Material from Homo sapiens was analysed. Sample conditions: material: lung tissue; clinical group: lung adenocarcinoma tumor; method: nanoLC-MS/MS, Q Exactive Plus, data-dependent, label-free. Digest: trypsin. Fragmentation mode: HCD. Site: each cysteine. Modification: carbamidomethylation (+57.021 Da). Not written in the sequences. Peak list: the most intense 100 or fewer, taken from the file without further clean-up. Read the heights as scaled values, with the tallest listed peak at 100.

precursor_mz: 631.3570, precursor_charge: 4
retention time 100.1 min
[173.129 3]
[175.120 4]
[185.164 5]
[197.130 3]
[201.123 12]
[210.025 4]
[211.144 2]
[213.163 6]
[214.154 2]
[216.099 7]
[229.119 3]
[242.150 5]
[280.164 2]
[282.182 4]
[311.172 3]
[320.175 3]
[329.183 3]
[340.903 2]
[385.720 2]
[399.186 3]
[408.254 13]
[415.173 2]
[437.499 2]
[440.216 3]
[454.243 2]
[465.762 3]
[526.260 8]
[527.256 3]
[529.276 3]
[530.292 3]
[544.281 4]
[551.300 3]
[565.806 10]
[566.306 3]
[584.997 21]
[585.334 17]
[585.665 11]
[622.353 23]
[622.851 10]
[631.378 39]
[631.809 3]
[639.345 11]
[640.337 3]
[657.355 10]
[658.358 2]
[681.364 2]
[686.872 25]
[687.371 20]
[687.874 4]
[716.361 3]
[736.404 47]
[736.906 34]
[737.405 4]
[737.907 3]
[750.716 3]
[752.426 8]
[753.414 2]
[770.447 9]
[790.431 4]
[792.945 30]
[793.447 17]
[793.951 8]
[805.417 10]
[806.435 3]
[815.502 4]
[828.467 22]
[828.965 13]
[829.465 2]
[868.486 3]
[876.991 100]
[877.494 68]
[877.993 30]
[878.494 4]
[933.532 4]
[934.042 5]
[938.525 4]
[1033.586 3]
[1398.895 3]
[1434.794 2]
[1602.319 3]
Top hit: QLSQSLLPAIVELAEDAKWRVR (confident)
Chemical formula: C113H188N32O33
Precursor error: -1.1 ppm
Matched intensity: 85%
Cleavages seen: 16 of 21
Precursor neutral mass: 2521.399 Da
Stretches of unproven order: Q1-L2, A17-V21
Peak labels: internal LS-CO = 173.129; y1 = 175.120; internal LS = 201.123; internal LP = 211.144; a2 = 214.154; internal SQ = 216.099; internal VE = 229.119; b2 = 242.150; internal LPA = 282.182; b3-H2O = 311.172; b3 = 329.183; y6++ = 408.254; b4-NH3 = 440.216; y7++ = 465.762; b5-H2O = 526.260; b5-NH3 = 527.256; y8++ = 530.292; b5 = 544.281; y9++ = 565.806; y9++ isotope = 566.306; y15+++ = 584.997; y15+++ isotope = 585.334; y15+++ 2nd isotope = 585.665; y10++ = 622.353; y10++ isotope = 622.851; b6-H2O = 639.345; b6-NH3 = 640.337; b6 = 657.355; b6 isotope = 658.358; y11++ = 686.872; y11++ isotope = 687.371; y11++ 2nd isotope = 687.874; y12++ = 736.404; y12++ isotope = 736.906; y12++ 2nd isotope = 737.405; y12++ 3rd isotope = 737.907; b7-H2O = 752.426; b7-NH3 = 753.414; b7 = 770.447; y13++ = 792.945; y13++ isotope = 793.447; y13++ 2nd isotope = 793.951; y6 = 815.502; y14++ = 828.467; y14++ isotope = 828.965; y14++ 2nd isotope = 829.465; y15-NH3++ = 868.486; y15++ = 876.991; y15++ isotope = 877.494; y15++ 2nd isotope = 877.993; y15++ 3rd isotope = 878.494; y16++ = 933.532; y16++ isotope = 934.042; b9 = 938.525; y18++ = 1033.586